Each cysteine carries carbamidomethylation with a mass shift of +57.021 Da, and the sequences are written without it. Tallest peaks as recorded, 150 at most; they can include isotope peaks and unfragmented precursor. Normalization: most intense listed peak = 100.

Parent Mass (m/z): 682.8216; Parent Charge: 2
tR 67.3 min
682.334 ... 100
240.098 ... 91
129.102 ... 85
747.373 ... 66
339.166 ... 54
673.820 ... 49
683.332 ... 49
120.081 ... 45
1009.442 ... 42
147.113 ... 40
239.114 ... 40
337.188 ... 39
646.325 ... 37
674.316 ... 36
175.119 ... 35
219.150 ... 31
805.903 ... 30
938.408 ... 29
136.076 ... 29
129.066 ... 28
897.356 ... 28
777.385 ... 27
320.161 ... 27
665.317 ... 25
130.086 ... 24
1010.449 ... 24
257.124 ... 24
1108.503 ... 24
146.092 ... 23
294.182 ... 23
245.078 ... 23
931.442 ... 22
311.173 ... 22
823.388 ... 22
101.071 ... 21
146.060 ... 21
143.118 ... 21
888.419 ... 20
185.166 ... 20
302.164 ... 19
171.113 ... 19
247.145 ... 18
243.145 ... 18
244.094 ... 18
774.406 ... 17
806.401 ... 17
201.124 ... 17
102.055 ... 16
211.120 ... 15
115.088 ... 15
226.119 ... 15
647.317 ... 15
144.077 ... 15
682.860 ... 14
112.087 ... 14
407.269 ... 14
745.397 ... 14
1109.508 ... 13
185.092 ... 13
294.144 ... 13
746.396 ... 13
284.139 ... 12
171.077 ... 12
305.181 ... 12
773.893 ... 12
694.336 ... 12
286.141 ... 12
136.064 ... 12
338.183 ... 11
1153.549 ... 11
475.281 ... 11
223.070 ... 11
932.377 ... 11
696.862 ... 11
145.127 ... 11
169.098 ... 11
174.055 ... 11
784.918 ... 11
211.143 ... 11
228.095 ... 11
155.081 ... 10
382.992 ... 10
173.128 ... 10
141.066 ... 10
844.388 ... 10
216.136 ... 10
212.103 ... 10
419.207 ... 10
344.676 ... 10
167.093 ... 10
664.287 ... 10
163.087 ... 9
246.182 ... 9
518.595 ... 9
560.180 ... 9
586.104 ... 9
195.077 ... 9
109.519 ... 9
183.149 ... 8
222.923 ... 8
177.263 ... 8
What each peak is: 147.113 is y_1, 337.188 is y_2, 694.336 is y_5, 823.388 is y_6, 938.408 is y_7, 1009.442 is y_8, 1108.503 is y_9, 257.124 is b_2, 129.102 is y_1-18, 130.086 is y_1-17, 320.161 is y_2-17, 239.114 is b_2-18, 240.098 is b_2-17, 338.183 is b_3-18, 339.166 is b_3-17, 897.356 is b_8-18, 101.071 is a_1, 673.820 is p-18^2+, 286.141 is internal-VAD, 102.055 is E immonium, 674.316 is p-18^2+ M+1, 1010.449 is y_8 M+1, 1109.508 is y_9 M+1
Proposed peptides:
#1 QQVADEDEIW(kyn)K, probable
Modified residues: oxidation to kynurenine on W10 | Calculated monoisotopic mass: 1363.6256 Da | Mass error: +2.2 ppm | Intensity explained: 36% | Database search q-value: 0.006 | Protein match: Protein PRRC2C (PRRC2C, Q9Y520) | Protein positions: 436-446 | Organism: Homo sapiens | Order taken from the database: D7-I9

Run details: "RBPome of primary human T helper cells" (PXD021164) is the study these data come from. Material from Homo sapiens was analysed. The study maps RNA-binding proteins (the RBPome) of primary T helper cells by UV crosslinking followed by oligo-dT RNA interactome capture and orthogonal organic phase separation. This human RNA interactome capture subset compares UV-crosslinked with non-crosslinked CD4+ T cell blasts cultured under TH0 conditions from separate donors, plus one induced regulatory T cell sample. Enzyme used for proteolysis: trypsin. The measurements used Q Exactive HF as the mass spectrometer and HCD for fragmentation.